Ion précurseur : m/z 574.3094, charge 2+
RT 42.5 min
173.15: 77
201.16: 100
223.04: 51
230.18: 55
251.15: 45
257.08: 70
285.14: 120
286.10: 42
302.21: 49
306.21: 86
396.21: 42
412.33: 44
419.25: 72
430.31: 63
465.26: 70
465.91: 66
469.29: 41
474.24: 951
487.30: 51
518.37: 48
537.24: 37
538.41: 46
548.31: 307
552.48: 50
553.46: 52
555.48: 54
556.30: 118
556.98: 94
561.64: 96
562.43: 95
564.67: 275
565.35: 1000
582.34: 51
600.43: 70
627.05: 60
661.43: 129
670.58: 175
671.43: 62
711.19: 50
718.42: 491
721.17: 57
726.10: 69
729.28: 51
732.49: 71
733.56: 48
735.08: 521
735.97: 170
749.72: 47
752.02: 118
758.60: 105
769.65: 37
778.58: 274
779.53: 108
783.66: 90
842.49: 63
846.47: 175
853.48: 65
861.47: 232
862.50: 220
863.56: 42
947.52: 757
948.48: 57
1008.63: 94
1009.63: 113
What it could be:
- TVTQGIEIMR 99%
Chemical formula: C48H86N14O16S | Mass error: -2.1 ppm | Explained intensity: 53% | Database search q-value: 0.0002 | Protein's organism: Clostridioides difficile | Order not fixed by the main ion series: T1-V2, M9-R10
Explained peaks:
306.21: y2
419.25: y3
548.31: y4
661.43: y5
718.42: y6
846.47: y7
947.52: y8
474.24: y8^2+
201.16: b2
302.21: b3
430.31: b4
487.30: b5
600.43: b6
729.28: b7
842.49: b8
285.14: b3-NH3
412.33: b4-H2O
469.29: b5-H2O
582.34: b6-H2O
173.15: a2
565.35: precursor-H2O^2+
948.48: y8 13C

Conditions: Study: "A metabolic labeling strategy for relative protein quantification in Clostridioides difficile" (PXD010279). The sample was taken from Clostridioides difficile 630. The study establishes 15N metabolic labeling for relative protein quantification in Clostridioides difficile 630Δerm. Cytosolic proteomes of cells grown in complex medium (BHI) and two minimal media (CDMM, CDCM), harvested in late exponential and early stationary phase in biological triplicates, were spiked with a 15N-labelled heavy standard and compared with label-free quantification (NSAF, LFQ). Conditions of this sample: strain: 630Δerm; material: cells; extract: cytosolic protein fraction; medium: brain heart infusion (BHI) complex medium; time: late exponential phase; internal standard: 15N-labelled cells grown on 15N-CDCM. Protein digestion was performed with trypsin. Acquired on LTQ Orbitrap Velos with CID. The fragment scans are low resolution (about ±0.5 m/z).